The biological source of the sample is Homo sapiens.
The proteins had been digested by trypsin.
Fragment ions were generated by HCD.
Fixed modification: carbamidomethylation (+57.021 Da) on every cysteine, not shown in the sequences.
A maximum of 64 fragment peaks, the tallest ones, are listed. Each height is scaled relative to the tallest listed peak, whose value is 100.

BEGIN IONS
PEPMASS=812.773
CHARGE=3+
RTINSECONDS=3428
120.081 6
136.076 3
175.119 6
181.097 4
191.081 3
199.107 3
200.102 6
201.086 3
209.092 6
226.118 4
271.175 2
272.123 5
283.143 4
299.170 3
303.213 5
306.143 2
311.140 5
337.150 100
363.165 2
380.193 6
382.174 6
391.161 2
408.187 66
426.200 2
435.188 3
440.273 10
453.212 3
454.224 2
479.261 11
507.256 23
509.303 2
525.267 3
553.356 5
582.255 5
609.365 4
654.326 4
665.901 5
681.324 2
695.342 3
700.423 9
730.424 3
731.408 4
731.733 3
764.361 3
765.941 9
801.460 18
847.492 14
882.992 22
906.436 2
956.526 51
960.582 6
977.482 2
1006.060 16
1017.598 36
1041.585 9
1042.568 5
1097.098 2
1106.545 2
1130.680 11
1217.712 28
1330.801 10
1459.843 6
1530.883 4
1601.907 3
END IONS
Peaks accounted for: {"175.119": "y1 +R", "303.213": "y2 +K", "440.273": "y3 +H", "553.356": "y4 +L", "700.423": "y5 +F", "847.492": "y6 +F", "960.582": "y7 +L", "1017.598": "y8 +G", "509.303": "y8++", "1130.680": "y9 +I", "1217.712": "y10 +S", "609.365": "y10++", "1330.801": "y11 +I", "665.901": "y11++", "1459.843": "y12 +E", "730.424": "y12++", "1530.883": "y13 +A", "765.941": "y13++", "1601.907": "y14 +A", "801.460": "y14++", "882.992": "y15++ +Y", "956.526": "y16++ +F", "1006.060": "y17++ +V", "1041.585": "y18++ +A", "426.200": "b4", "525.267": "b5 +V", "906.436": "b8 +FYA", "1097.098": "y19-NH3++", "209.092": "b2-H2O", "337.150": "b3-H2O", "408.187": "b4-H2O", "507.256": "b5-H2O", "654.326": "b6-H2O", "199.107": "a2", "200.102": "int QA", "201.086": "int AE", "226.118": "int PQ", "272.123": "int AAE", "283.143": "int FY-CO", "299.170": "int QAV", "306.143": "int YAA", "311.140": "int FY", "382.174": "int FYA", "435.188": "int YAAE", "453.212": "int FYAA", "120.081": "imm F", "136.076": "imm Y"}
Plausible peptides:
#1 EPQAVFYAAEISIGLFFLHKR | very strong
Modified residues: none; Molecular formula: C117H174N28O29; Theoretical neutral mass: 2435.3002 Da; From protein: Protein kinase C alpha type (PRKCA, P17252); Protein's organism: Homo sapiens; Observed mass: 2435.297 Da; Residues the ladder does not order: E1-Q3